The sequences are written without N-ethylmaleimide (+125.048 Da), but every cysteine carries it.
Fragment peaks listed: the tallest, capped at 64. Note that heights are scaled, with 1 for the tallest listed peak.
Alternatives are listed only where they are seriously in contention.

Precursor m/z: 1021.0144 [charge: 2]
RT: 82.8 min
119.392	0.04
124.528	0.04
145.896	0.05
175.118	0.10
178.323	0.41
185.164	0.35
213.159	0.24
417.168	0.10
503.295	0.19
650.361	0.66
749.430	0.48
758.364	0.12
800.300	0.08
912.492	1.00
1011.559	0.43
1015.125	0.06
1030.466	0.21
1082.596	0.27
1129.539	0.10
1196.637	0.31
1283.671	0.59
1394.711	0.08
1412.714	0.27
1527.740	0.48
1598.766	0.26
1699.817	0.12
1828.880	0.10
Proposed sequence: VIETADESNAVYVFTNLR (very strong, 99%)
Calculated monoisotopic mass: 2040.0164 Da
Error: -1.0 ppm
Share of listed intensity explained: 88%
Neutral mass: 2040.014 Da
Order taken from the database: V1-I2, T15-L17
Interpreted peaks:
y1: 175.118
a2: 185.164
b2: 213.159
y4: 503.295
y5: 650.361
y6: 749.430
y7: 912.492
y8: 1011.559
b10: 1030.466
y9: 1082.596
b11: 1129.539
y10: 1196.637
y11: 1283.671
y12-H2O: 1394.711
y12: 1412.714
y13: 1527.740
y14: 1598.766
y15: 1699.817
y16: 1828.880

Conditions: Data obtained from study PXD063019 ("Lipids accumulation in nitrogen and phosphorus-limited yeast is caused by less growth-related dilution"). Species listed for the study: Yarrowia lipolytica and Rhodotorula toruloides. Sample conditions: strain: IFO0880; material: cells; method: label-free data-dependent acquisition, Orbitrap Fusion Lumos. Digestion enzyme: trypsin. Ions fragmented via HCD.